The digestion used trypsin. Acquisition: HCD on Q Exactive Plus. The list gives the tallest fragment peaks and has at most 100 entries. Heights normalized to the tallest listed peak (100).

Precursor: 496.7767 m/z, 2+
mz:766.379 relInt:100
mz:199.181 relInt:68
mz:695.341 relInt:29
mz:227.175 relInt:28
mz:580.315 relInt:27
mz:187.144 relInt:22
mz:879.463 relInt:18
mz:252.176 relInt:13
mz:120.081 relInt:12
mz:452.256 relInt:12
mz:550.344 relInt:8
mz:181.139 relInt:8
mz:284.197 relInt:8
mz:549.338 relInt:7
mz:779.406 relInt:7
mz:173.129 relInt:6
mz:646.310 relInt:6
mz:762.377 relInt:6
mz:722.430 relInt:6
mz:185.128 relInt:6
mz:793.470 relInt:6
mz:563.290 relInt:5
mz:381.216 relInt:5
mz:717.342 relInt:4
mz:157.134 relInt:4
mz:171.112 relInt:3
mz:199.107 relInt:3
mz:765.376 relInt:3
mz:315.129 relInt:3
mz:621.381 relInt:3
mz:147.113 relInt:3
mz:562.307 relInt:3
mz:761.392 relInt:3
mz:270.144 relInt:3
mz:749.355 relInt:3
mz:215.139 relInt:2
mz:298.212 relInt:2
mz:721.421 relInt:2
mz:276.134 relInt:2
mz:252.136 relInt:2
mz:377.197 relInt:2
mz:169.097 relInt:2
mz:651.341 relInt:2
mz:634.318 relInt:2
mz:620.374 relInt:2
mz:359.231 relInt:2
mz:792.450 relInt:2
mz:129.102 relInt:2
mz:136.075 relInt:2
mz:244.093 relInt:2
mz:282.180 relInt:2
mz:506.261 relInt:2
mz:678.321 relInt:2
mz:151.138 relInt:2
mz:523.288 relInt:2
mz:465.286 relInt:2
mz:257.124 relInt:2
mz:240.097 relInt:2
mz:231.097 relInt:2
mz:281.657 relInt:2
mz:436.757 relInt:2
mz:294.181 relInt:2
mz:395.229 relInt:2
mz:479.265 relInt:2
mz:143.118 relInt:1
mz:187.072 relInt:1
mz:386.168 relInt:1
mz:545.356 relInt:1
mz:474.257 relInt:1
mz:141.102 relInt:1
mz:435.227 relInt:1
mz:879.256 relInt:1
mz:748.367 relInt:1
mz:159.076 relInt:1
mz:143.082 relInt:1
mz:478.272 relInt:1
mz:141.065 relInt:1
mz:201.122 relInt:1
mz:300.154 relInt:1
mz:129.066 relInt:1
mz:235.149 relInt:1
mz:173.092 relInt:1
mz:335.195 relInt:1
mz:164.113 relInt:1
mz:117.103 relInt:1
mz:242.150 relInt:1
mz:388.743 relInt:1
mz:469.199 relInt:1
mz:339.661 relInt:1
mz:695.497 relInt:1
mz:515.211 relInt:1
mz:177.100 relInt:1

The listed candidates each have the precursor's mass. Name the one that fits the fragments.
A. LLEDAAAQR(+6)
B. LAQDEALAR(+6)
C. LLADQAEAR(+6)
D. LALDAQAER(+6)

LLADQAEAR(+6), listed as C. Ion matches (b and y): 4 for A, 4 for B, 10 for C and 7 for D.

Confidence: near certain
Ion assignments: 181.139 y1, 252.176 y2, 381.216 y3, 452.256 y4, 580.315 y5, 695.341 y6, 766.379 y7, 879.463 y8, 227.175 b2, 298.212 b3, 164.113 y1-NH3, 235.149 y2-NH3, 435.227 y4-NH3, 562.307 y5-H2O, 563.290 y5-NH3, 281.657 y5-H2O++, 678.321 y6-NH3, 339.661 y6-NH3++, 748.367 y7-H2O, 749.355 y7-NH3, 395.229 b4-H2O, 523.288 b5-H2O, 199.181 a2, 157.134 LA-CO internal, 159.076 AD-CO internal, 185.128 LA internal, 187.072 AD internal, 244.093 DQ internal, 300.154 LAD internal, 315.129 ADQ internal, 386.168 ADQA internal